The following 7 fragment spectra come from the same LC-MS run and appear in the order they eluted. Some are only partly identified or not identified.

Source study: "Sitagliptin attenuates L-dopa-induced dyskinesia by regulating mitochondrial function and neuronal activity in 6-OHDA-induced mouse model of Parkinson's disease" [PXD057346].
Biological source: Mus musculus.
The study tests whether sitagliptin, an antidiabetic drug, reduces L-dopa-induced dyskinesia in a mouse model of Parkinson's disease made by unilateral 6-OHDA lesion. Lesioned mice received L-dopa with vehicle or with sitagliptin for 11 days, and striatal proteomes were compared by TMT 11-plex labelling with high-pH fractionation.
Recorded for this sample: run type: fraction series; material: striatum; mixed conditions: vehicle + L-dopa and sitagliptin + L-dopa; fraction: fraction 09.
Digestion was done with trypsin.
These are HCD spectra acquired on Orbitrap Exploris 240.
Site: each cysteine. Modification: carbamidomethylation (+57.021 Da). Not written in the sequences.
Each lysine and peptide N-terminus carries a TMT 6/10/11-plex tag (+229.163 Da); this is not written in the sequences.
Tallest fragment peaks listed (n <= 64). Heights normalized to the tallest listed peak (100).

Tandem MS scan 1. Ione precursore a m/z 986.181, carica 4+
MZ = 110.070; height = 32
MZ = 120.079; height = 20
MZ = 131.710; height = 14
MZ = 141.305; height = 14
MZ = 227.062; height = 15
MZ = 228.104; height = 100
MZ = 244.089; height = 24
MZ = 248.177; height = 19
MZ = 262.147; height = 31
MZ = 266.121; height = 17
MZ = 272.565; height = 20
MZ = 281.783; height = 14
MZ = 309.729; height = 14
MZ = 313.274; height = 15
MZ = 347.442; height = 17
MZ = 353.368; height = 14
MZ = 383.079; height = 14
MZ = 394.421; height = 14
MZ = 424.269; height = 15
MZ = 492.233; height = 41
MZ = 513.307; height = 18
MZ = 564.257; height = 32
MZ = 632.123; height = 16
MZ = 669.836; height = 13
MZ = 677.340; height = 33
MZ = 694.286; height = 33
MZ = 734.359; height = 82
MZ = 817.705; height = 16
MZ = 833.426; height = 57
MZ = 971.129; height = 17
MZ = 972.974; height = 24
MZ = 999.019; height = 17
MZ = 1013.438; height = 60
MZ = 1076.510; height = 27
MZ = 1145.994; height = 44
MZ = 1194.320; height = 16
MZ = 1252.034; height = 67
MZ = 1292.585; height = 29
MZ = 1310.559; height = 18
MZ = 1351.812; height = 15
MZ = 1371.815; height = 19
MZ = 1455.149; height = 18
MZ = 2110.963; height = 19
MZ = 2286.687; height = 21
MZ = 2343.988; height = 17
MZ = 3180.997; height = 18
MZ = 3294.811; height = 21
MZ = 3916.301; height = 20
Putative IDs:
1) CSSIGVQDSEFPDHQPYPRSDVETATDSDTESR: very likely
Modified residues: only the fixed ones
Calculated mass: 3940.7496 Da
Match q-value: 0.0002
Annotation: H immonium at 110.070 | F immonium at 120.079 | internal QD at 244.089 | y2 at 262.147 | internal HQ at 266.121 | y4 at 492.233 | b3 at 564.257 | b4 at 677.340 | y6 at 694.286 | b5 at 734.359 | b6 at 833.426 | y18²⁺ at 1013.438 | b8 at 1076.510 | y20²⁺ at 1145.994 | y22²⁺ at 1252.034 | b10 at 1292.585 | y12 at 1310.559

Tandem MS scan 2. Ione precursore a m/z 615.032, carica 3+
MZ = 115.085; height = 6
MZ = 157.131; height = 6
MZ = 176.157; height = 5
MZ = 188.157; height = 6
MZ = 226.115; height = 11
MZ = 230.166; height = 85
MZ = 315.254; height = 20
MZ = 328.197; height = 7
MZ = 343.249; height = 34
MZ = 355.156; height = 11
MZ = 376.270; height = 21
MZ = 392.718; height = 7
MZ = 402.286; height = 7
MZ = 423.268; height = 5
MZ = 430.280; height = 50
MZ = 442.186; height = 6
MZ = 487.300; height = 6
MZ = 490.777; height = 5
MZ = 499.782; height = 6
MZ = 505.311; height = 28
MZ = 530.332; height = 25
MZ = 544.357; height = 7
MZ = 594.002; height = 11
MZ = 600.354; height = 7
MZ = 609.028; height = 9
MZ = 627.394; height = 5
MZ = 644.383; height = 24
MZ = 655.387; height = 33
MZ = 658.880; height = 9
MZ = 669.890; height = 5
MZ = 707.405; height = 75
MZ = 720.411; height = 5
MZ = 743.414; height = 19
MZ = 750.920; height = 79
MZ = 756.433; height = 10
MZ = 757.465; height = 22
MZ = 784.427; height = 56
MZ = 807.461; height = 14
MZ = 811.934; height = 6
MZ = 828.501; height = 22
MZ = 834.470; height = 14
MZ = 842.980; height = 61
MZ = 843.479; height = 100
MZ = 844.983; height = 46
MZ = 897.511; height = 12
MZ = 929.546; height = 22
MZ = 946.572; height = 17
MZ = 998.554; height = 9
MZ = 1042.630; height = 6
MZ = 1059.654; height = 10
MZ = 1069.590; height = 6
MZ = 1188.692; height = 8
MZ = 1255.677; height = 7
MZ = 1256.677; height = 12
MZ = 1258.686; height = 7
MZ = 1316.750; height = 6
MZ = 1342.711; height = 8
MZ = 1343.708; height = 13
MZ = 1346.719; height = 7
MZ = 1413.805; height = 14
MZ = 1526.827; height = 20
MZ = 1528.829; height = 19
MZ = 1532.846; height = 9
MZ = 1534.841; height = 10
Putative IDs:
1) LSPQELTALREK: near certain
Modified residues: only the fixed ones
Calculated mass: 1842.0980 Da
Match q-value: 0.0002
Annotation: internal PQ at 226.115 | cleaved tag at 230.166 | a1 at 315.254 | b1 at 343.249 | internal PQE at 355.156 | y1 at 376.270 | a2 at 402.286 | y5²⁺ at 423.268 | b2 at 430.280 | internal SPQE at 442.186 | y2-H2O at 487.300 | y2 at 505.311 | y7²⁺ at 530.332 | p-H2O³⁺ at 609.028 | a4 at 627.394 | y3-NH3 at 644.383 | b4 at 655.387 | y9²⁺ at 658.880 | b10²⁺ at 669.890 | y10²⁺ at 707.405 | y11²⁺ at 750.920 | a5 at 756.433 | y4-NH3 at 757.465 | b5 at 784.427 | y5-NH3 at 828.501 | b6 at 897.511 | y6-NH3 at 929.546 | y6 at 946.572 | b7 at 998.554 | y7-NH3 at 1042.630 | y7 at 1059.654 | b8 at 1069.590 | y8 at 1188.692 | y9 at 1316.750 | y10 at 1413.805

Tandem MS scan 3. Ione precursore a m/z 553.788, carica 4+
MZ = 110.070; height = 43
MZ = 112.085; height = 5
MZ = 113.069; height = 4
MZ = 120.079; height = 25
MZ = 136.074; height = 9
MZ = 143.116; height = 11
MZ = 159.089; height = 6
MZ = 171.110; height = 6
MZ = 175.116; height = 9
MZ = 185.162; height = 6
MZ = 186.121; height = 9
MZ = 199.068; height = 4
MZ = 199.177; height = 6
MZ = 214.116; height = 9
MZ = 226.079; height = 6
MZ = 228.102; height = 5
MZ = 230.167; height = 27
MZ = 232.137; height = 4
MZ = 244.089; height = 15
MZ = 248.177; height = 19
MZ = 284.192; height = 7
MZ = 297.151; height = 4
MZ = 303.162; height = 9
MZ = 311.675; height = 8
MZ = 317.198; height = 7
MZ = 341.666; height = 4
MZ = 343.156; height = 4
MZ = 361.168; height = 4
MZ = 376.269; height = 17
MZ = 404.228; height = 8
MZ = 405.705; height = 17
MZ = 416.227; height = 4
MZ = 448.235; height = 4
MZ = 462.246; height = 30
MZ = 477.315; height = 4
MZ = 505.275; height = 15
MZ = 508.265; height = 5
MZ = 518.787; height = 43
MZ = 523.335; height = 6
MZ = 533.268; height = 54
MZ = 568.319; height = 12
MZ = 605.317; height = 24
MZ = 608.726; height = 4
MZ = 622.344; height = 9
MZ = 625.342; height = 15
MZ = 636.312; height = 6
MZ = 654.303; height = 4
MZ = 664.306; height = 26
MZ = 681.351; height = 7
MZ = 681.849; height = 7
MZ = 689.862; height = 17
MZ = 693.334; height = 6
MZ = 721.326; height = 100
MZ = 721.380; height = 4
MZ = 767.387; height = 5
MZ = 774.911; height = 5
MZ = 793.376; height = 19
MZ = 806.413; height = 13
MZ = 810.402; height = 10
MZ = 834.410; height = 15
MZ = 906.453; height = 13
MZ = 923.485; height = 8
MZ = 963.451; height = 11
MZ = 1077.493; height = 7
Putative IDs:
1) SSEMGIENVILGMPHRGR: near certain
Modified residues: only the fixed ones
Calculated mass: 2211.1455 Da
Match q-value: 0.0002
Annotation: H immonium at 110.070 | R-NH3 immonium at 112.085 | internal GI-CO at 143.116 | internal GI at 171.110 | y1 at 175.116 | internal NV-CO at 186.121 | internal NV at 214.116 | internal EN-H2O at 226.079 | cleaved tag at 230.167 | y2 at 232.137 | internal EN at 244.089 | internal ILG at 284.192 | y5-NH3²⁺ at 303.162 | y5²⁺ at 311.675 | b1 at 317.198 | internal ENV at 343.156 | b2 at 404.228 | y7²⁺ at 405.705 | internal PHRG at 448.235 | y8²⁺ at 462.246 | a3 at 505.275 | y4-NH3 at 508.265 | y9²⁺ at 518.787 | b3 at 533.268 | y10²⁺ at 568.319 | y5-NH3 at 605.317 | y5 at 622.344 | y11²⁺ at 625.342 | a4 at 636.312 | b4 at 664.306 | y12-NH3²⁺ at 681.351 | y12-NH3²⁺ 13C at 681.849 | y12²⁺ at 689.862 | a5 at 693.334 | b5 at 721.326 | y14²⁺ at 774.911 | y7-NH3 at 793.376 | a6 at 806.413 | y7 at 810.402 | b6 at 834.410 | y8-NH3 at 906.453 | y8 at 923.485 | b7 at 963.451 | b8 at 1077.493

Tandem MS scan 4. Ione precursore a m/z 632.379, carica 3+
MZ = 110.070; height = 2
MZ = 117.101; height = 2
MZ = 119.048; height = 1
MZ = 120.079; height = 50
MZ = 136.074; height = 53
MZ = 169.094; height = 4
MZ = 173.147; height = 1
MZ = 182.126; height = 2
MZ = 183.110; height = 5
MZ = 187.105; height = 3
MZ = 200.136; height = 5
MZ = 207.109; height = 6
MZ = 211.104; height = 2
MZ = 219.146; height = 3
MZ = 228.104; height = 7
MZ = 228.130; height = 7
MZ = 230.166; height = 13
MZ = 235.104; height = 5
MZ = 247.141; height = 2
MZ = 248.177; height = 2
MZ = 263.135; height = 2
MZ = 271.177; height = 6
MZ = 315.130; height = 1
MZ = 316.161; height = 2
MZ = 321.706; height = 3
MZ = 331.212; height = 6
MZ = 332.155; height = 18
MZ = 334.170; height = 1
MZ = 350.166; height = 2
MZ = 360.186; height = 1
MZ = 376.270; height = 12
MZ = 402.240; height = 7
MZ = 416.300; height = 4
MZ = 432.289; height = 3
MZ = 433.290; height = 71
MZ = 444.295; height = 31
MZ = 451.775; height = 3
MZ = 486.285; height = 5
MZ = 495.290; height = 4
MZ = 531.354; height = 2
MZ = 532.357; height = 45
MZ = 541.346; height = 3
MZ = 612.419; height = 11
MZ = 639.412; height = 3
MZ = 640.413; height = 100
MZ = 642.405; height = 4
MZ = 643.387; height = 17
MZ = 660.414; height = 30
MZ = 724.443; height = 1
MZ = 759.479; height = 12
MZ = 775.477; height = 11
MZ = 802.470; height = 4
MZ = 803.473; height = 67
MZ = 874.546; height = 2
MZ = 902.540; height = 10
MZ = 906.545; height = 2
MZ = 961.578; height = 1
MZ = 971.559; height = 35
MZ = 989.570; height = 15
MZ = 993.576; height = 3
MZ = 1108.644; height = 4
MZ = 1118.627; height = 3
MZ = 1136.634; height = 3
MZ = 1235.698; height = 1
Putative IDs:
1) TLPVYVSFVQVGK: near certain
Modified residues: only the fixed ones
Calculated mass: 1894.1334 Da
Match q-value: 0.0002
Annotation: F immonium at 120.079 | Y immonium at 136.074 | internal VS-H2O at 169.094 | internal VS at 187.105 | internal VQ-CO at 200.136 | internal SF-CO at 207.109 | internal FV-CO at 219.146 | internal VQ at 228.130 | cleaved tag at 230.166 | internal SF at 235.104 | internal FV at 247.141 | internal VY at 263.135 | internal VSF-H2O at 316.161 | b1 at 331.212 | internal YVS-H2O at 332.155 | internal VSF at 334.170 | internal YVS at 350.166 | internal PVY at 360.186 | y1 at 376.270 | a2 at 416.300 | y2 at 433.290 | b2 at 444.295 | y3 at 532.357 | b3 at 541.346 | a4 at 612.419 | b4 at 640.413 | y4-H2O at 642.405 | y4-NH3 at 643.387 | y4 at 660.414 | y5 at 759.479 | a5 at 775.477 | b5 at 803.473 | a6 at 874.546 | b6 at 902.540 | y6 at 906.545 | a7 at 961.578 | b7-H2O at 971.559 | b7 at 989.570 | y7 at 993.576 | a8 at 1108.644 | b8-H2O at 1118.627 | b8 at 1136.634 | b9 at 1235.698

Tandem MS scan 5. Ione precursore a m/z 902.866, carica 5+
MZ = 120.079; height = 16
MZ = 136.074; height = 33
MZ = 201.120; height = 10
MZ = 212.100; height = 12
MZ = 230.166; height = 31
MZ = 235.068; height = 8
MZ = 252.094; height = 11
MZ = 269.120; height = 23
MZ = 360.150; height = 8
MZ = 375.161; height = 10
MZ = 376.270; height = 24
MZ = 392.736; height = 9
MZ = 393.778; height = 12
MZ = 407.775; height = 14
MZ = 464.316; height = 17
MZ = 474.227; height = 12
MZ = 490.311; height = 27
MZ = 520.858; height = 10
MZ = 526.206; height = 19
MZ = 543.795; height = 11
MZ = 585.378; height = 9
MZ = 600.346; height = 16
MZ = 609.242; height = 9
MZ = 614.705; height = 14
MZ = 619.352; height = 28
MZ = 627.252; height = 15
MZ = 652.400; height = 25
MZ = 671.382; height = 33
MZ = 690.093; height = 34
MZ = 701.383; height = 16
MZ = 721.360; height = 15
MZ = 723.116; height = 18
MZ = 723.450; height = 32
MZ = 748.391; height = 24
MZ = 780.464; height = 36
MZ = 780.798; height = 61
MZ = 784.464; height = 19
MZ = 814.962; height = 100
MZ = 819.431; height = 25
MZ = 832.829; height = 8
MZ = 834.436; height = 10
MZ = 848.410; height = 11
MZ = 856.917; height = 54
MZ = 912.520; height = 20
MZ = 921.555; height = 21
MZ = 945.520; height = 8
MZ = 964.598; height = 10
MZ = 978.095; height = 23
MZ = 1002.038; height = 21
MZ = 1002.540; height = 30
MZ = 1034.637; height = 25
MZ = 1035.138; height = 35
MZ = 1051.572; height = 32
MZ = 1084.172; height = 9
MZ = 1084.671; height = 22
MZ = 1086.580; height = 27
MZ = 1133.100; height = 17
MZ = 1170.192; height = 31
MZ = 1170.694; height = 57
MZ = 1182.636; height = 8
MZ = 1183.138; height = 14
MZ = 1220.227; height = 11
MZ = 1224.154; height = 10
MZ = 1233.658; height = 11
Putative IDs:
1) GLAEALQMEVKPYNVYVTVAYPPDTDTPGLAEENK: very likely
Modified residues: only the fixed ones
Calculated mass: 4509.3598 Da
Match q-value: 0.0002
Annotation: Y immonium at 136.074 | cleaved tag at 230.166 | internal MEV at 360.150 | internal PYN at 375.161 | y1 at 376.270 | internal PYNV at 474.227 | y2 at 490.311 | internal PPDTD at 526.206 | y8²⁺ at 543.795 | b4 at 600.346 | y3 at 619.352 | internal PPDTDT at 627.252 | b5 at 671.382 | y4 at 748.391 | b6 at 784.464 | b11²⁺ at 814.962 | y5 at 819.431 | y14-NH3²⁺ at 848.410 | y14²⁺ at 856.917 | b7 at 912.520 | b14²⁺ at 1002.038 | b14²⁺ 13C at 1002.540 | b15²⁺ at 1051.572 | y8 at 1086.580 | b16²⁺ at 1133.100 | b17²⁺ at 1182.636 | b17²⁺ 13C at 1183.138 | b18-H2O²⁺ at 1224.154

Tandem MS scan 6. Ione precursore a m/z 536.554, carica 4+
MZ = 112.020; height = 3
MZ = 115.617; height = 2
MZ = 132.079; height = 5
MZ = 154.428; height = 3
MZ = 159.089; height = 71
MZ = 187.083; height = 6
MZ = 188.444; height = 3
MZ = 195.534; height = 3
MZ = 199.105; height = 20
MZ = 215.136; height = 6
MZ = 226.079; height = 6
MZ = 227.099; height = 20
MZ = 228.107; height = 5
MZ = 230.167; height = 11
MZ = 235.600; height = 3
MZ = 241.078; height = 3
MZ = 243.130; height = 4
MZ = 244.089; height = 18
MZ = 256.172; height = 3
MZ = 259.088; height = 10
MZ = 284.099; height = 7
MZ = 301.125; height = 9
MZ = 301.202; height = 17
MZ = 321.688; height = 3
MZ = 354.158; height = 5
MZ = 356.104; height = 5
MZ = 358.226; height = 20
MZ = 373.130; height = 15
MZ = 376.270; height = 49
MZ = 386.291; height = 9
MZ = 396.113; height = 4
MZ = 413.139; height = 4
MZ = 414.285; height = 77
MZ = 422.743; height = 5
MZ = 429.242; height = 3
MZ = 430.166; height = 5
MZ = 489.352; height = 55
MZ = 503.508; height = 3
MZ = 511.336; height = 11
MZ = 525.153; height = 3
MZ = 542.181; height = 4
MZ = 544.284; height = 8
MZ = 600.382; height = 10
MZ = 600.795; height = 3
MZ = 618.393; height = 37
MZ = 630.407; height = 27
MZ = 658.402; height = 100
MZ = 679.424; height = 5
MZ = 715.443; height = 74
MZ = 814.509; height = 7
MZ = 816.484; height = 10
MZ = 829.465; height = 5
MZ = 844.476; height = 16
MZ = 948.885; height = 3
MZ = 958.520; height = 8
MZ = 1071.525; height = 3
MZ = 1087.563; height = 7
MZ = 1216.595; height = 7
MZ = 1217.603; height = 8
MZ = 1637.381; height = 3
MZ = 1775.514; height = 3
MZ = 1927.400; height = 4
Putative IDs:
1) LRESERVTVETHTK: toss-up
Annotation: b4²⁺ at 358.226 | y1 at 376.270 | b5²⁺ at 422.743 | b4 at 715.443 | a5 at 816.484 | b5 at 844.476

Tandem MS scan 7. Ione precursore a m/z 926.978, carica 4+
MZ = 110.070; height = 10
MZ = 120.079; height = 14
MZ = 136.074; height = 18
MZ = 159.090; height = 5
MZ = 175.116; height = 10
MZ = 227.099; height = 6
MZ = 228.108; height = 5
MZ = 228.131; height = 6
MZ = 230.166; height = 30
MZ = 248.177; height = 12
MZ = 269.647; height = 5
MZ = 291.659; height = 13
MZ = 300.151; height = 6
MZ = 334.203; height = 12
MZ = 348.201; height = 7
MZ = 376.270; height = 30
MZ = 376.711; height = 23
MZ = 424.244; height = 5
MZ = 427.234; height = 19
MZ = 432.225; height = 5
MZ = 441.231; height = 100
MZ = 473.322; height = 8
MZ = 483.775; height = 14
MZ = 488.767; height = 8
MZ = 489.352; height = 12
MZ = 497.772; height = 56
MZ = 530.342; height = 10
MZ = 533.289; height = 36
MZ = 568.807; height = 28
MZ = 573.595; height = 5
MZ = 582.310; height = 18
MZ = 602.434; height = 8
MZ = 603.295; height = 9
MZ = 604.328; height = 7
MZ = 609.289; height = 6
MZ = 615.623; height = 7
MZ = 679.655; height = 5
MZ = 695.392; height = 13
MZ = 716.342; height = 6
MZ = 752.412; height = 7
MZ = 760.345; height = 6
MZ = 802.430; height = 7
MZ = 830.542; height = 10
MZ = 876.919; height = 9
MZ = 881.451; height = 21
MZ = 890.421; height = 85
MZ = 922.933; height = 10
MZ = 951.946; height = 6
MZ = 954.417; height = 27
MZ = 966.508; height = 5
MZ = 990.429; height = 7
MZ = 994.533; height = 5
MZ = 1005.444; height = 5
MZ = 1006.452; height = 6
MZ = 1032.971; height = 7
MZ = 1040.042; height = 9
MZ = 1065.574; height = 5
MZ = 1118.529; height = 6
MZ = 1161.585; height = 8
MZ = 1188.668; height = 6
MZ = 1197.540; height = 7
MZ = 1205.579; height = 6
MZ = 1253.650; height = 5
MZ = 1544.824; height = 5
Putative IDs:
1) GHTGIGELAAALNEFDNKIILDPM(+15.99)TFSEAR: very likely
Modified residues: oxidation on M24
Calculated mass: 3703.9285 Da
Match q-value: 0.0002
Annotation: H immonium at 110.070 | F immonium at 120.079 | y1 at 175.116 | internal LN at 228.131 | cleaved tag at 230.166 | b4²⁺ at 291.659 | internal IGE at 300.151 | b5²⁺ at 348.201 | b6²⁺ at 376.711 | b2 at 424.244 | b7-H2O²⁺ at 432.225 | b7²⁺ at 441.231 | b8-H2O²⁺ at 488.767 | b8²⁺ at 497.772 | b9²⁺ at 533.289 | b10²⁺ at 568.807 | b4 at 582.310 | b11²⁺ at 604.328 | y5 at 609.289 | b5 at 695.392 | b6 at 752.412 | b7 at 881.451 | y8-CH4SO at 890.421 | y8 at 954.417 | b8 at 994.533 | y9-CH4SO at 1005.444 | y9-CH4SO 13C at 1006.452 | b9 at 1065.574 | y10-CH4SO at 1118.529